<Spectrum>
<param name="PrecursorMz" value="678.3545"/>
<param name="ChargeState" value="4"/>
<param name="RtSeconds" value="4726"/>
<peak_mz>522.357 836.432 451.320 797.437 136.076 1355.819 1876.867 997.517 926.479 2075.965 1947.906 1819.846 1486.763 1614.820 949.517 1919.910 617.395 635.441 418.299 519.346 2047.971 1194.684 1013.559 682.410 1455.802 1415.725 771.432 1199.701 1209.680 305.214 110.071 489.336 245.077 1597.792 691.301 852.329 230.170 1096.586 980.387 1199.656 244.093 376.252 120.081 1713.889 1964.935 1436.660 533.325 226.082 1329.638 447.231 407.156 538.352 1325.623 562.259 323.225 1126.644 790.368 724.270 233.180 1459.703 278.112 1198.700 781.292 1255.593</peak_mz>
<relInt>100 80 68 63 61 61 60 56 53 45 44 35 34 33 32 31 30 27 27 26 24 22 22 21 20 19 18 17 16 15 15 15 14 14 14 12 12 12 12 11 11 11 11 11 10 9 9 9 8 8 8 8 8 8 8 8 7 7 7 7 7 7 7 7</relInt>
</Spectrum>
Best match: (+304.21)-LTYDEAVQAC(+57.02)LNDGAQIAK(+304.21) with a sodium ion in place of a proton (+21.982 Da); the site is not settled
Chance of being right: 90%
Close rivals: -
Protein: Hyaluronan and proteoglycan link protein 1 (Hapln1, P03994)
Peak identities: immonium Y 136.08 | internal DE 245.08 | tag ion 305.21 | b1 418.30 | y1 451.32 | b2 519.35 | y2 522.36 | y3 635.44 | b3 682.41 | b4 797.44 | b5 926.48 | b6 997.52 | b7 1096.59 | y10 1415.73 | y11 1486.76 | y12-NH3 1597.79 | y12 1614.82 | y13 1713.89 | b13 1819.85 | b14 1876.87 | a15 1919.91 | b15 1947.91 | a16 2047.97 | b16 2075.97

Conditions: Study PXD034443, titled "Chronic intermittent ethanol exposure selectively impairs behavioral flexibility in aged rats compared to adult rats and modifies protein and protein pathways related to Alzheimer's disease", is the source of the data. Species sampled: Rattus norvegicus. Conditions of this sample: material: hippocampus; time: young adult (8 weeks old at start); tmt mix: ethanol gavage and water gavage rats; fraction: 22. Cleaved with trypsin. Mass spectrometer used: Q Exactive HF.